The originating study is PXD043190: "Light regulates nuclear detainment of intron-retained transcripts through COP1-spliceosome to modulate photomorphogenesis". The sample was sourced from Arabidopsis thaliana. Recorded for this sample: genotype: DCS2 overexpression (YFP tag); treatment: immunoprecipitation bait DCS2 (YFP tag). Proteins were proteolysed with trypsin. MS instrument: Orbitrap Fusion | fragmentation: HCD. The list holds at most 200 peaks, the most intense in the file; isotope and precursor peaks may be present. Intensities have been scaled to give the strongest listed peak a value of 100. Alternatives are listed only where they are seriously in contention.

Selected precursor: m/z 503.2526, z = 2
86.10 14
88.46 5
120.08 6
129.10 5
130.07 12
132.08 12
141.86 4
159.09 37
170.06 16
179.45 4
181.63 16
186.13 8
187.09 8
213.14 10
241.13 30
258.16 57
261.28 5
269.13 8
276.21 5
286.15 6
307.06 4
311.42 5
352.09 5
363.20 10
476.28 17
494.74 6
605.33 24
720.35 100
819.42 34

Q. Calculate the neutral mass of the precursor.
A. The m/z less the proton mass (1.00728), all multiplied by 2, is 1004.491 Da.

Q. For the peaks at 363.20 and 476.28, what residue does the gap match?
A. The gap comes to 113.08. The residue that fits is leucine or isoleucine (L/I), residue mass 113.08.

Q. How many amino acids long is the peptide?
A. Residues: 8.

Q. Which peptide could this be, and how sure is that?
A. WVDEITSR, probability 99%

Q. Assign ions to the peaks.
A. 86.10 imm. L/I, 159.09 imm. W, 258.16 a2, 286.15 b2, 363.20 y3, 476.28 y4, 494.74 precursor-NH3++, 605.33 y5, 720.35 y6, 819.42 y7

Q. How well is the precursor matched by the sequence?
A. The calculated m/z is 503.2536, so the error is -2.0 ppm.